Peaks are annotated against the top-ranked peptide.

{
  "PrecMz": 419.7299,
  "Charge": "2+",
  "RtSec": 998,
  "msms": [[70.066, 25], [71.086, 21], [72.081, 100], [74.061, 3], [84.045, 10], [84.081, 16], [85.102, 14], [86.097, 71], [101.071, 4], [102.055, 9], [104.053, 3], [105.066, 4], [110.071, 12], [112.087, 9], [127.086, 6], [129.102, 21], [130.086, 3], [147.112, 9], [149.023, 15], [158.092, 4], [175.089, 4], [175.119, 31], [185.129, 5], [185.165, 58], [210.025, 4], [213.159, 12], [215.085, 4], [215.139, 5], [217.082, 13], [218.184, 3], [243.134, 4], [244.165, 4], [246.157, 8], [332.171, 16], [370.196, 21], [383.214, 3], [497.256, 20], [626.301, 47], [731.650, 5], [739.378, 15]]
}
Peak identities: 175.12 y1, 246.16 y2, 383.21 y3, 497.26 y4, 626.30 y5, 739.38 y6, 370.20 y6(2+), 213.16 b2, 158.09 y1-17, 185.17 a2, 215.14 internal-LE-28, 243.13 internal-LE, 72.08 imm. V, 84.05 imm. E-18, 86.10 imm. L/I, 102.06 imm. E, 110.07 imm. H, 112.09 imm. R-17
First choice: VLENHAR (0.99)
Modified residues: none
Error: -0.5 ppm
Intensity explained: 68%
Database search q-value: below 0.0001
From protein: Protein transport protein Sec31A (SEC31A, O94979)
Organism: Homo sapiens
Measured neutral mass: 837.445 Da
Residues the ladder does not order: none

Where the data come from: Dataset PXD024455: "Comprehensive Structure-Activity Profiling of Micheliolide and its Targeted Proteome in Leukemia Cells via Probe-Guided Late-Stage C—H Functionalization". The sample under study is from Homo sapiens. Recorded for this sample: strain: M9-ENL1; material: cell lysate; extract: neutravidin pull-down with biotinylated micheliolide probe. Proteins were cut into peptides with trypsin. Precursors were fragmented using HCD; instrument: Q Exactive Plus.